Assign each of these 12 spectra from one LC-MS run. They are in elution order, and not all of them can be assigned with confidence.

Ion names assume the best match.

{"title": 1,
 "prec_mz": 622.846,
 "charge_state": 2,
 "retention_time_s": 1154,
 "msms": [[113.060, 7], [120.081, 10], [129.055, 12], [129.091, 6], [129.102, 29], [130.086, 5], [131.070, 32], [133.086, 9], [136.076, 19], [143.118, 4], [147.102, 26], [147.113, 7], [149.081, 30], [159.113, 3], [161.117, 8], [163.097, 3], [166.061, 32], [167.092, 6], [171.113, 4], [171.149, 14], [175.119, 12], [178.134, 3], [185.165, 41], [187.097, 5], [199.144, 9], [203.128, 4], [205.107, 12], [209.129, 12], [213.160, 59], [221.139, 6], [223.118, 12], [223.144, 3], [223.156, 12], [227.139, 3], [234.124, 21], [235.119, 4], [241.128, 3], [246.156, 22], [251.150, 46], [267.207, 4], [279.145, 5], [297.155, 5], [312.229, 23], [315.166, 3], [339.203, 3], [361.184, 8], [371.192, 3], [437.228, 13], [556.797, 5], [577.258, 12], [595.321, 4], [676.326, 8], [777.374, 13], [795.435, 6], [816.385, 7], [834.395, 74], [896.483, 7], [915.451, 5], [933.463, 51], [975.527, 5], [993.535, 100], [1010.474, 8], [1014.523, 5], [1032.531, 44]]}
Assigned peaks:
834.395,y8
213.160,b2
933.463,y9
1032.531,y10
185.165,a2
312.229,b3
246.156,y2
777.374,y7
577.258,y5
175.119,y1
676.326,y6
361.184,y3
816.385,y8-H2O
915.451,y9-H2O
1014.523,y10-H2O
Sequences that fit:
  IVVVGTVTDDAR	secure
Modifications: none | Share of listed intensity explained: 39% | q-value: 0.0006 | Residues whose order the peaks leave open: I1-V2, T8-D9

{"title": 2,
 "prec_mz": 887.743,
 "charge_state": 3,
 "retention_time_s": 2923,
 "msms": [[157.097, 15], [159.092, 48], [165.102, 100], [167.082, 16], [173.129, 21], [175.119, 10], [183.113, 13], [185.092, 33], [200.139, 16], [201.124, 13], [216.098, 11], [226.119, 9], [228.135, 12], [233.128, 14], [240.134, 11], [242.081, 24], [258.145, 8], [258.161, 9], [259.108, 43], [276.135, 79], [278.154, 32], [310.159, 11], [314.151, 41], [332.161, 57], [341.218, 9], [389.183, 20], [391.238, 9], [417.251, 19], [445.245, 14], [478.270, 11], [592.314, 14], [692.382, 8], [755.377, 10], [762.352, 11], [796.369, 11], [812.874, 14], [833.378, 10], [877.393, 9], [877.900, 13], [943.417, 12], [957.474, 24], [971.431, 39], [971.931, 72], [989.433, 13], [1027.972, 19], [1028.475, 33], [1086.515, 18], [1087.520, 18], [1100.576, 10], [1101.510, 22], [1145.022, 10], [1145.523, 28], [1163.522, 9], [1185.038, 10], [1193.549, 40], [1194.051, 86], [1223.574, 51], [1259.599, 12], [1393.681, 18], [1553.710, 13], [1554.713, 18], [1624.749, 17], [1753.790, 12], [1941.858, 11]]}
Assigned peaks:
1194.051,y21 2+ 13C
276.135,b2
971.931,y17 2+ 13C
332.161,int PSF
1223.574,y10
259.108,b2-NH3
314.151,int PSF-H2O
1193.549,y21 2+
971.431,y17 2+
1028.475,y18 2+ 13C
278.154,y2
1145.523,y20 2+ 13C
957.474,y8
1101.510,y19 2+
1027.972,y18 2+
1087.520,y9 13C
1086.515,y9
1554.713,y13 13C
1393.681,y12
1624.749,y14
592.314,y5
812.874,y14 2+
445.245,int PSFL
1553.710,y13
877.900,y15 2+ 13C
1753.790,y15
478.270,y4
1941.858,y17
1145.022,y20 2+
1185.038,y21-NH3 2+
755.377,y6
877.393,y15 2+
391.238,y3
Sequences that fit:
  FQPSFLGMEAC(cam)GIHETTYNSIMK	secure
Modifications: carbamidomethylation on C11 | Share of listed intensity explained: 63% | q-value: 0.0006 | Residues whose order the peaks leave open: F1-Q2, G7-M8, G12-I13, M22-K23

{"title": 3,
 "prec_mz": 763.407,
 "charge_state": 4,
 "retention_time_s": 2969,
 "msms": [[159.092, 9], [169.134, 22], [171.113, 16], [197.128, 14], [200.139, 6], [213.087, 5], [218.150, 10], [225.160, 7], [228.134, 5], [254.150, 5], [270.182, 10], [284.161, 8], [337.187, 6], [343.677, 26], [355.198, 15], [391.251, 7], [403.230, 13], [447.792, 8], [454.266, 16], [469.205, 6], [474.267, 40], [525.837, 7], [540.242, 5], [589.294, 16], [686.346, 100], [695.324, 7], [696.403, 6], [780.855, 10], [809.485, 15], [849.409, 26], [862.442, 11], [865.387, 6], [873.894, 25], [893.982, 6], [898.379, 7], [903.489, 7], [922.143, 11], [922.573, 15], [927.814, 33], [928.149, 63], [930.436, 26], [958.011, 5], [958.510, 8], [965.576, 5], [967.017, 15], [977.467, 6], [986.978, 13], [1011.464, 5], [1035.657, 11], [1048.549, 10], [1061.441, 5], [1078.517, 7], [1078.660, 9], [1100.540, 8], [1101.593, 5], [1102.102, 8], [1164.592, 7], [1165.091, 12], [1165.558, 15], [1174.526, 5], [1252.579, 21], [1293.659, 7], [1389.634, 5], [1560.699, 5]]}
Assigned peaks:
686.346,y7
928.149,y26 3+ 13C
474.267,y5
927.814,y26 3+
849.409,y8
343.677,y7 2+
930.436,y17 2+
873.894,y16 2+
169.134,int VP-CO
1252.579,y12
454.266,int PVSAV
171.113,b2
589.294,y6
355.198,int PVSA
1165.558,y11
197.128,int VP
986.978,y18 2+
403.230,y4
1165.091,y21 2+ 13C
862.442,y24 3+
270.182,b3
780.855,y15 2+
218.150,y2
159.092,imm W
1078.660,b11
284.161,int PVS
1100.540,y20 2+
1164.592,y21 2+
1078.517,y10
695.324,y13 2+
865.387,y16-NH3 2+
200.139,y2-H2O
469.205,int PDAGQ
977.467,y9
1560.699,y15
213.087,int PD
540.242,int PDAGQA
1389.634,y13
228.134,int NI
965.576,b10
254.150,int GVP
Sequences that fit:
  LGVPVSAVKNIIIWGNHSSTQYPDAGQAK	favoured

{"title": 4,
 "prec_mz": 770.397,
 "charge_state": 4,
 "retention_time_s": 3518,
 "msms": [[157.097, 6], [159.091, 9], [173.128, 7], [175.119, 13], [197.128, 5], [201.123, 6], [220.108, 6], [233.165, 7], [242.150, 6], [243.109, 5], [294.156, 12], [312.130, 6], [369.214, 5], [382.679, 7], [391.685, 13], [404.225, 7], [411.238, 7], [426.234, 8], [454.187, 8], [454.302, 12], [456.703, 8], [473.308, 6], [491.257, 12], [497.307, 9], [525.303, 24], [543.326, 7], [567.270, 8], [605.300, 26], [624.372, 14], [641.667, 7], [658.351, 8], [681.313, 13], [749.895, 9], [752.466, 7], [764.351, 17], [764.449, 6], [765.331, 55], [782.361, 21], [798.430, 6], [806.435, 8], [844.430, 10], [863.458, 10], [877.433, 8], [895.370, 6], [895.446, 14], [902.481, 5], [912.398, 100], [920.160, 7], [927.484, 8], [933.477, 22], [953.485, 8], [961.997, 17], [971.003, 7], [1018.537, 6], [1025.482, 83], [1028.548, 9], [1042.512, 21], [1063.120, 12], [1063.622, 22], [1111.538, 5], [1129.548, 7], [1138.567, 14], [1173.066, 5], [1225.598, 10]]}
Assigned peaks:
912.398,y7
1025.482,y8
765.331,y6
605.300,y5
782.361,b6
1042.512,b8
764.351,b6-H2O
961.997,b16-H2O 2+
1138.567,y9
895.446,b7
175.119,y1
681.313,b5
391.685,b6 2+
491.257,y4
294.156,b2
1225.598,y10
863.458,b14 2+
749.895,b12 2+
877.433,b7-H2O
456.703,y7 2+
806.435,b13 2+
454.187,b3
567.270,b4
927.484,b15 2+
1129.548,b9
382.679,b6-H2O 2+
404.225,y3
971.003,b16 2+
173.128,int SI-CO
201.123,int SI
157.097,b1
1018.537,b17-H2O 2+
895.370,y7-NH3
242.150,int LQ
243.109,int NQ
1111.538,b9-H2O
Sequences that fit:
  (cam)-VHC(cam)LNTLFSKLQINQSIIFC(cam)NSTQR	favoured
  VH(cam)C(cam)LNTLFSKLQINQSIIFC(cam)NSTQR	outside chance
Positional isomers that this scan does not fully resolve.

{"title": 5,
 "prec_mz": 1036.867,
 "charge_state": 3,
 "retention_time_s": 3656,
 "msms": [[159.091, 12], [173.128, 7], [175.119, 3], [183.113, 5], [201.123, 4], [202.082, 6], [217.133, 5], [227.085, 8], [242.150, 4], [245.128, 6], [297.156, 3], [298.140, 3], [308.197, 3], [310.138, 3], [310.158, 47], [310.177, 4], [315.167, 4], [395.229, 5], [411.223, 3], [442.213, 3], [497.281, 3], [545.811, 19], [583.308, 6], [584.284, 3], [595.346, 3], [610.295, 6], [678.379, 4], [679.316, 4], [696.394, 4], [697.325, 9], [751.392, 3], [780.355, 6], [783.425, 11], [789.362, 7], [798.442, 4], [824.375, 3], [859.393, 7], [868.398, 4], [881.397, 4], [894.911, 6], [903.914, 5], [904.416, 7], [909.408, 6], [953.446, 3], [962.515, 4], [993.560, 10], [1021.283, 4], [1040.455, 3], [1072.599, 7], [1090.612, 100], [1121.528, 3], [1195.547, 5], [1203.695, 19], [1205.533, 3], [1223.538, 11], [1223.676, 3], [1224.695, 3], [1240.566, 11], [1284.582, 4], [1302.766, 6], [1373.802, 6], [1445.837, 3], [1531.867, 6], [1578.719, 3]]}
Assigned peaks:
1090.612,y10
545.811,y10 2+
1203.695,y11
159.091,imm W
1223.538,b11
783.425,y7
993.560,y9
697.325,b7
173.128,a2
859.393,b14-H2O 2+
904.416,b15 2+ 13C
1072.599,y10-H2O
789.362,b12 2+
909.408,b9
894.911,b15-H2O 2+
1373.802,y13
780.355,b12-H2O 2+
1302.766,y12
583.308,y5
610.295,b6
1531.867,y15
183.113,b2-H2O
903.914,b15 2+
1195.547,a11
395.229,y3
696.394,y6
678.379,y6-H2O
868.398,b14 2+
679.316,b7-H2O
201.123,b2
881.397,int PDQWK(bio)
242.150,int AAV
1205.533,b11-H2O
953.446,b16 2+
308.197,int IPP
442.213,int K(bio)S
497.281,y9 2+
584.284,int K(bio)SAA
595.346,int PPISLS
Sequences that fit:
  SIHSGQSPDQWK(bio)SAAVIPPISLSTTFK	probable
Modifications: biotinylation on K12 | Share of listed intensity explained: 70% | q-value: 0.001 | Residues whose order the peaks leave open: S1-I2, H3-Q6, P8-D9, Q10-W11, S13-A14, P19-I20, S23-T24, T25-K27

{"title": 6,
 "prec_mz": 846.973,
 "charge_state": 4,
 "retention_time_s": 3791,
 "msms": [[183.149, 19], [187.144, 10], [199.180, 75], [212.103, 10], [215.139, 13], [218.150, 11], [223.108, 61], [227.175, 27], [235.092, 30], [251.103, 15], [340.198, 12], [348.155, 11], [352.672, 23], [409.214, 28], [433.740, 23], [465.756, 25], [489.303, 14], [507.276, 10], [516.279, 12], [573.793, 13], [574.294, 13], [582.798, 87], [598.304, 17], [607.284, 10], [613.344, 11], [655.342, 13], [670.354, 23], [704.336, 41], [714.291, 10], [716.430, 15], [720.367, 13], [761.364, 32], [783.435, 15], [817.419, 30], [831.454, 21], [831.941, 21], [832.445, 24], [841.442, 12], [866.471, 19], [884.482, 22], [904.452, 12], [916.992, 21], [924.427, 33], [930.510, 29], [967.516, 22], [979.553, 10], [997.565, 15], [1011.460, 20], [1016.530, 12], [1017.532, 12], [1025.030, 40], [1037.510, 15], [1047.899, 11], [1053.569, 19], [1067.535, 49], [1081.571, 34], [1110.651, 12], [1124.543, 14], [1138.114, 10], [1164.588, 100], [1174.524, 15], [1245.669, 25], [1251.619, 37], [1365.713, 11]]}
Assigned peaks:
199.180,a2
1025.030,y20 2+
1081.571,y21 2+
227.175,b2
1245.669,y12
832.445,y16 2+ 13C
967.516,y19 2+
831.454,y8
831.941,y16 2+
916.992,y18 2+
1053.569,y31 3+
716.430,y7
489.303,y5
340.198,int PNK
1110.651,b11
218.150,y2
1138.114,y22 2+
Sequences that fit:
  LIPNKTAGTLTIIDTGIGMTKSDLVN(deam)NLGTIAK	favoured

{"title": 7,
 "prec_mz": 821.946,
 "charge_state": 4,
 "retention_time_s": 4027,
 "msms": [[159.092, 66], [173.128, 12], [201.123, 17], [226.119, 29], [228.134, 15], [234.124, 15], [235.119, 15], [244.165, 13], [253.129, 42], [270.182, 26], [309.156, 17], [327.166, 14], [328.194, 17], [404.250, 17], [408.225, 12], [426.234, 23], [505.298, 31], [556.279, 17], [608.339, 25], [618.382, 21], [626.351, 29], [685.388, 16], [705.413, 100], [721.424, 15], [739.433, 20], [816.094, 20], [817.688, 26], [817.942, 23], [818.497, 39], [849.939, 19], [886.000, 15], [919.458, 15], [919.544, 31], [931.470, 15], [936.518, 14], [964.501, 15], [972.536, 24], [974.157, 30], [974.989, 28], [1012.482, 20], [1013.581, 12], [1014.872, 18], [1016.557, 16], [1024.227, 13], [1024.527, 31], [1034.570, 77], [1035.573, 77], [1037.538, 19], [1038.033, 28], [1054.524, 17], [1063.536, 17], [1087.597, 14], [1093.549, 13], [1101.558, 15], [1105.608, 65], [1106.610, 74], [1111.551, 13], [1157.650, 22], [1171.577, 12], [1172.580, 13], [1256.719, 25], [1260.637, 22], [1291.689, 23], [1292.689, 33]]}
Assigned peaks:
817.688,precursor-NH3 4+
1256.719,y12
972.536,y10
817.942,precursor-NH3 4+ 13C
1291.689,b25-H2O 2+
1157.650,y11
1012.482,b10-NH3
556.279,b11-NH3 2+
685.388,y7
886.000,y17 2+
1111.551,b11-NH3
1013.581,y20 2+
Sequences that fit:
  QSGASVRTQNVMAALSISNIVK(cam)SSLGPVGLDK	uncertain

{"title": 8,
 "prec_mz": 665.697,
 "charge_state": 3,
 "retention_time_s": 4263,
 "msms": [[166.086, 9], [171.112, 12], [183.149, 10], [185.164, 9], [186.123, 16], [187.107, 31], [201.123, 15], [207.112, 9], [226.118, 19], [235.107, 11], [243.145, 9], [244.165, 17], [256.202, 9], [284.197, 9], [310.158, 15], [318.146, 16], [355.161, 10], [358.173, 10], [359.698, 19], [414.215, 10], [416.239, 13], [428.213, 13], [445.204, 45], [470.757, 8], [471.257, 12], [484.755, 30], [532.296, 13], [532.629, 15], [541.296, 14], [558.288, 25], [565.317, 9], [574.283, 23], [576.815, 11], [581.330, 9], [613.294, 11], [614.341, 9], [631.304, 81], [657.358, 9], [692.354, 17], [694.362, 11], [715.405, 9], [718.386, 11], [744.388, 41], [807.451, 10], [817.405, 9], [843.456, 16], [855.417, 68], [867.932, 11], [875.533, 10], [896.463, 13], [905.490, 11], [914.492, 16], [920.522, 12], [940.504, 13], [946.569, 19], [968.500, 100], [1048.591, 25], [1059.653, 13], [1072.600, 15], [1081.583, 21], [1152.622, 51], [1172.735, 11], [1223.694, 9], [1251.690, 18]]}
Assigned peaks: none
Sequences that fit: no peptide assigned

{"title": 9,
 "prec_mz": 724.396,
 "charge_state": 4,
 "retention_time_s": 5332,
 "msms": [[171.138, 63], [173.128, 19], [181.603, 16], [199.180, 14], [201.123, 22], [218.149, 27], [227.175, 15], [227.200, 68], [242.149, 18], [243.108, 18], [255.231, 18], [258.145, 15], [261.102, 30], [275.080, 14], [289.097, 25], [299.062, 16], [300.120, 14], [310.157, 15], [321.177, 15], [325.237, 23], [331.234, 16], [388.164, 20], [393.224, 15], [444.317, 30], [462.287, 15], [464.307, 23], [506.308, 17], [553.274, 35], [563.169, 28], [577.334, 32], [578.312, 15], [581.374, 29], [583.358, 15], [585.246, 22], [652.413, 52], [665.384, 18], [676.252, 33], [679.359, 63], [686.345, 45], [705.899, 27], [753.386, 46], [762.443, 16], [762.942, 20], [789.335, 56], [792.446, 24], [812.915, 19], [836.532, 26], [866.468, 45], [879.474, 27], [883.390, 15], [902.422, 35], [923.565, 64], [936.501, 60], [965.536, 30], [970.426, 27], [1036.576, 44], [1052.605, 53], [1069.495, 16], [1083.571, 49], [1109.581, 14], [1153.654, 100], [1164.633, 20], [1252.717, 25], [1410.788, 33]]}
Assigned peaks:
1153.654,y11
923.565,y9
789.335,b6
1052.605,y10
652.413,y6
686.345,b11 2+
902.422,b7
676.252,b5
1410.788,y14
577.334,y11 2+
444.317,y4
261.102,a2
581.374,y5
563.169,b4
218.149,y2
705.899,y14 2+
836.532,y8
1252.717,y12
289.097,b2
201.123,y2-NH3
388.164,int NC(cam)L
762.942,y15 2+ 13C
812.915,b14-H2O 2+
242.149,int QI
243.108,int NQ
331.234,y3
762.443,y15 2+
258.145,int GTV
227.175,int LL
393.224,int IAAH
462.287,y9 2+
275.080,int C(cam)N
199.180,int LL-CO
Sequences that fit:
  (cam)-AC(cam)NC(cam)LLLKVNQIGTVTESIAAHLLAK	probable
Modifications: carbamidomethylation on the N-terminus, carbamidomethylation on C2 and carbamidomethylation on C4 | Share of listed intensity explained: 53% | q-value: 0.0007 | Residues whose order the peaks leave open: A1-C2, N3-C4, K8-Q11, G13-T14, I19-A20, A25-K26

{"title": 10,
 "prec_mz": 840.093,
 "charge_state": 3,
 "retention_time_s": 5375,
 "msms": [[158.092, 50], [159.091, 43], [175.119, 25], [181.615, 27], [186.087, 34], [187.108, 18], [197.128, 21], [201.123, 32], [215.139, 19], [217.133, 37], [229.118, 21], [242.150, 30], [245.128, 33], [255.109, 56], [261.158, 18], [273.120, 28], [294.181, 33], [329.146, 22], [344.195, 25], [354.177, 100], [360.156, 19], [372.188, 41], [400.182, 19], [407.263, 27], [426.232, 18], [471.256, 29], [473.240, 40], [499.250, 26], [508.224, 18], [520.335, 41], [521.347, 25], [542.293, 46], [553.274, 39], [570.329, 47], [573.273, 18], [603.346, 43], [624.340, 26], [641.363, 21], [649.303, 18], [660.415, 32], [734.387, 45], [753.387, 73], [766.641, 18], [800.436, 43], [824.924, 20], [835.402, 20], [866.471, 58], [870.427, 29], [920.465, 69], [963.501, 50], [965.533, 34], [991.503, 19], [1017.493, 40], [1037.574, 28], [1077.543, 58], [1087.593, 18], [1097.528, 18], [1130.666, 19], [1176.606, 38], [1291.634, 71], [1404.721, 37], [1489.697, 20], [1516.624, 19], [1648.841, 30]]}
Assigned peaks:
354.177,b4-H2O
1291.634,y10
1077.543,y8
255.109,b3-H2O
963.501,y7
158.092,a2
570.329,y4
542.293,b6
800.436,y6
372.188,b4
473.240,int DPFI
1176.606,y9
1404.721,y11
186.087,b2
294.181,y2
245.128,a3
201.123,int ID-CO
1648.841,y13
471.256,b5
870.427,b9
273.120,b3
407.263,y3
344.195,a4
329.146,int VND
229.118,int ID
641.363,b7
824.924,y13 2+
360.156,int DPF
400.182,int AVND
508.224,int VNYM
187.108,int SV
1097.528,b11-NH3
261.158,int FI
Sequences that fit:
  (cam)-GASVVAVNDPFIDVNYMVYLFK	favoured

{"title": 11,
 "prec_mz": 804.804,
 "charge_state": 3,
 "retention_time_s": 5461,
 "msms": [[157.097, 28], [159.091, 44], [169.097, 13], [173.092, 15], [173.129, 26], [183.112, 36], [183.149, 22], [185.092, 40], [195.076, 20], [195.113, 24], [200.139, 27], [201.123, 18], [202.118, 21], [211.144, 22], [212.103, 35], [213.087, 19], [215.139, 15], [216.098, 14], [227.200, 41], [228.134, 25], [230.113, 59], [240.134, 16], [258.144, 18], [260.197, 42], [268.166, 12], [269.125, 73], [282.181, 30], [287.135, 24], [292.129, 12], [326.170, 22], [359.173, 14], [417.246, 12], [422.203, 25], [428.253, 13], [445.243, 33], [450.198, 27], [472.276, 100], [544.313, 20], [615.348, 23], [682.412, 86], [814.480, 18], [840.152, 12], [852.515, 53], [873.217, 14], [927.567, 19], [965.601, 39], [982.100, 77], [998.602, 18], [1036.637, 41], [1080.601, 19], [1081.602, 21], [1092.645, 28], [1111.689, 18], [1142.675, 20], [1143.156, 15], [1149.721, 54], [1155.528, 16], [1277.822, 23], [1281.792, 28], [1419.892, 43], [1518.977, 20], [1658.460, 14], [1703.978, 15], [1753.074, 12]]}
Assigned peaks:
472.276,y4
682.412,y6
982.100,y19 2+
269.125,b3-H2O
230.113,b2
1149.721,y11
852.515,y8
1419.892,y14
260.197,y2
1036.637,y10
185.092,int PD-CO
965.601,y9
212.103,b2-H2O
445.243,int YPLA
282.181,int PLA
450.198,b4
200.139,int AK
422.203,a4
287.135,b3
615.348,int PLAYVA
1277.822,y12
183.149,int PL-CO
211.144,int PL
326.170,int LPD
202.118,a2
1142.675,y22 2+
544.313,int PLAYV
213.087,int PD
1753.074,y17
268.166,int GLP
Sequences that fit:
  (cam)-ATGYPLAYVAAKLALGLPLPDIK	probable
Modifications: carbamidomethylation on the N-terminus | Share of listed intensity explained: 62% | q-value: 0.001 | Residues whose order the peaks leave open: P5-L6, A7-V9, G16-L17, P18-L19, P20-D21, I22-K23

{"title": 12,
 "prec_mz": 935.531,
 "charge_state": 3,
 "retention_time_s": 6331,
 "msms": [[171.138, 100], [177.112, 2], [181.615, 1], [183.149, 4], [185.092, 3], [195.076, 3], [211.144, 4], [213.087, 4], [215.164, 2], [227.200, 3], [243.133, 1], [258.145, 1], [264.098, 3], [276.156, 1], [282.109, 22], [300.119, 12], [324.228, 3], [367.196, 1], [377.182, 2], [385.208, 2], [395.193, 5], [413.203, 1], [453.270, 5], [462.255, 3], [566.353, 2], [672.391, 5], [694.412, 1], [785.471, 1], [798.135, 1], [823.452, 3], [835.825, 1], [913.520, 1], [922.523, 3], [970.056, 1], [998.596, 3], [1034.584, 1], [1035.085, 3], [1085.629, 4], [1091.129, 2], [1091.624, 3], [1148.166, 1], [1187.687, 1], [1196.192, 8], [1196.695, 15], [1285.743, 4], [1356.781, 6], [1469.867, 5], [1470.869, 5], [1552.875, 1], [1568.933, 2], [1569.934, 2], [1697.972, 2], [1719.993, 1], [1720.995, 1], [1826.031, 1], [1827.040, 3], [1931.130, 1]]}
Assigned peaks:
282.109,b3-H2O
1196.695,y22 2+ 13C
300.119,b3
1196.192,y22 2+
1356.781,y13
395.193,b4-H2O
1470.869,y14 13C
453.270,int PLLE
672.391,y6
1469.867,y14
1285.743,y12
1085.629,y10
213.087,b2
462.255,y4
1035.085,y19 2+ 13C
185.092,a2
195.076,b2-H2O
1827.040,y17 13C
1091.624,y20 2+ 13C
324.228,int LPL
998.596,y9
1697.972,y16
1569.934,y15 13C
1568.933,y15
566.353,int PLLEL
385.208,a4
1091.129,y20 2+
276.156,y2
785.471,y7
1187.687,y22-NH3 2+
1826.031,y17
694.412,int PLLELQ
1034.584,y19 2+
913.520,y17 2+
413.203,b4
970.056,y18 2+
258.145,y2-H2O
Sequences that fit:
  DPSLPLLELQEVIASISGRIPISVEK as its M+1 isotope	secure
Modifications: none | Share of listed intensity explained: 51% | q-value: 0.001 | Residues whose order the peaks leave open: D1-P2, P5-L6, S15-I16, G18-R19, P21-I22, S23-V24, E25-K26

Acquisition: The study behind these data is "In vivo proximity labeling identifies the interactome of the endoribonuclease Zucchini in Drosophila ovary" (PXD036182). The sample was taken from Drosophila melanogaster. Recorded for this sample: material: ovary; genotype: transgenic Zucchini-TurboID; treatment: bait: Zucchini-TurboID; extract: streptavidin-enriched biotinylated peptides. For digestion, trypsin was used. MS2 spectra: HCD, acquired on Orbitrap Eclipse.